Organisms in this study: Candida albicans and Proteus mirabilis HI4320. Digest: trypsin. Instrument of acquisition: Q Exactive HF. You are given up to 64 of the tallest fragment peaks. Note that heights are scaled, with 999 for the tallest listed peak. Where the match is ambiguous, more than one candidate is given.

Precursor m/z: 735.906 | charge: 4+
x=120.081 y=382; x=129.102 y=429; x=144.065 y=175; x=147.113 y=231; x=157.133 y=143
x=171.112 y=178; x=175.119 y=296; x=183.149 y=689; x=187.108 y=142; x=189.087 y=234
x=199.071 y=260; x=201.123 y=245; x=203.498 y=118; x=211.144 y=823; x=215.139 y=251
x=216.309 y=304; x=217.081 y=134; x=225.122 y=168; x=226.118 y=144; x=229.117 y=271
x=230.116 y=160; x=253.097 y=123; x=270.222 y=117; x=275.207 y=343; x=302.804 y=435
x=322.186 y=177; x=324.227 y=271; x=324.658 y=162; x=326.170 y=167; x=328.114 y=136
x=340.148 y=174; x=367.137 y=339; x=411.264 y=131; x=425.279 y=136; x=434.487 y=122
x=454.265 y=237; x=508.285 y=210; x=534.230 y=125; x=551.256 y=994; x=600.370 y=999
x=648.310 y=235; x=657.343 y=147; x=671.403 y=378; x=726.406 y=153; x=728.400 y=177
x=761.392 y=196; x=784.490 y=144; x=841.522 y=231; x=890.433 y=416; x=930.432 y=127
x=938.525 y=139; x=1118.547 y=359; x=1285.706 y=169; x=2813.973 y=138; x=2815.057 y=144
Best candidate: ALHDNPLELDLTPLLSQQTGIAPLDKK - secure
Monoisotopic mass: 2939.5968 Da; Bonds covered: 12 of 26; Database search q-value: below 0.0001; From protein: Protein FdhE homolog (fdhE, B4F0S1); Taxon: Proteus mirabilis; Stretches of unproven order: A1-H3, D4-N5, L9-D10, L11-L15, S16-G20, P23-D25
Marked peaks: y1 = 147.11; y2 = 275.21; y5 = 600.37; y6 = 671.40; y7 = 784.49; y12 = 1285.71; b3 = 322.19; b5 = 551.26; b6 = 648.31; b6++ = 324.66; b7 = 761.39; b8 = 890.43; b10 = 1118.55; y1-H2O = 129.10; y3-NH3++ = 187.11; b5-NH3 = 534.23; a2 = 157.13; int(PLL) = 324.23; int(PLD) = 326.17; int(HDN) = 367.14; int(PLDK) = 454.27